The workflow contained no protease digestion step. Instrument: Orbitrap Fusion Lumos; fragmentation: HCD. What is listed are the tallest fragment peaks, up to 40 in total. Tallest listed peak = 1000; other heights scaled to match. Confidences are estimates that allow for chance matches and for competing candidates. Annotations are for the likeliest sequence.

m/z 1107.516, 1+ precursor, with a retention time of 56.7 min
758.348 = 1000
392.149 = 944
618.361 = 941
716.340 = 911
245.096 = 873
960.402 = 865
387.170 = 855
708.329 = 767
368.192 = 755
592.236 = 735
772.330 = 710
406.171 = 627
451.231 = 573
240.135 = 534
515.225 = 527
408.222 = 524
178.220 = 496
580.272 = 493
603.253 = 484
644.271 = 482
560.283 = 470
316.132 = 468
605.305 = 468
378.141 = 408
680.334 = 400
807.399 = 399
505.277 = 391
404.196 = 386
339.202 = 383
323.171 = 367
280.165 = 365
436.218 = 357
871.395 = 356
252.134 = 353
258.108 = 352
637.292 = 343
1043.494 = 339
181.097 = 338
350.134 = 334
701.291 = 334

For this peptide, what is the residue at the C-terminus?
That is phenylalanine (F).

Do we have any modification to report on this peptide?
The answer is yes: oxidation on M1.

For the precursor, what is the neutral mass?
1106.509 Da, which is the difference m/z − 1.00728 multiplied by 1.

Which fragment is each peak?
245.096 [b2], 316.132 [b3], 387.170 [b4], 515.225 [b5], 644.271 [b6], 701.291 [b7], 772.330 [b8], 871.395 [b9], 181.097 [b2-CH4SO], 252.134 [b3-CH4SO], 323.171 [b4-CH4SO], 451.231 [b5-CH4SO], 580.272 [b6-CH4SO], 637.292 [b7-CH4SO], 708.329 [b8-CH4SO], 807.399 [b9-CH4SO], 240.135 [int(PAA)], 258.108 [int(EGA)], 368.192 [int(PAAQ)]

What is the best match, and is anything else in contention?
M[+15.9949]PAAQEGAVAF
Posterior probability: 0.99